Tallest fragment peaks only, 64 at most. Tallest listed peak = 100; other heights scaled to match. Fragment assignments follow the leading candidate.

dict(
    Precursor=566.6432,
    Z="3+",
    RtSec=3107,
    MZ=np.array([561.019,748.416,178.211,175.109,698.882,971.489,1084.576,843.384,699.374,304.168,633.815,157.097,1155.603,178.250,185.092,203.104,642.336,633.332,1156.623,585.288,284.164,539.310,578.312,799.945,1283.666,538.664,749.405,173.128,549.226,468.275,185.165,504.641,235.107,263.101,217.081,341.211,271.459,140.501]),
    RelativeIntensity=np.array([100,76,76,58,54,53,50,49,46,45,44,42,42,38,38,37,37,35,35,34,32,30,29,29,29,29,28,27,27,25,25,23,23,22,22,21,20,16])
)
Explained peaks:
843.384	y6
971.489	y7 +K
1084.576	y8 +L
1155.603	y9 +A
578.312	y9++
1283.666	y10 +Q
642.336	y10++
698.882	y11++ +I
748.416	y12++ +V
203.104	b2 +TT
633.332	y10-H2O++
633.815	y10-NH3++
185.092	b2-H2O
284.164	b3-H2O
175.109	a2
Call: TTVIQALKEEFQYK, 0.99
Chemical formula: C78H124N18O24
Monoisotopic mass: 1696.9036 Da
Cleavages seen: 7 of 13
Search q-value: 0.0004
Order not fixed by the main ion series: E9-K14

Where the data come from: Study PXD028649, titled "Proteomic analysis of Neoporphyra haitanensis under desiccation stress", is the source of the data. Source organism: Pyropia haitanensis. Sample details: material: thalli; treatment: hydrated (control). Protease for the digest: trypsin. Fragmentation by HCD; spectra measured on Orbitrap Fusion Lumos.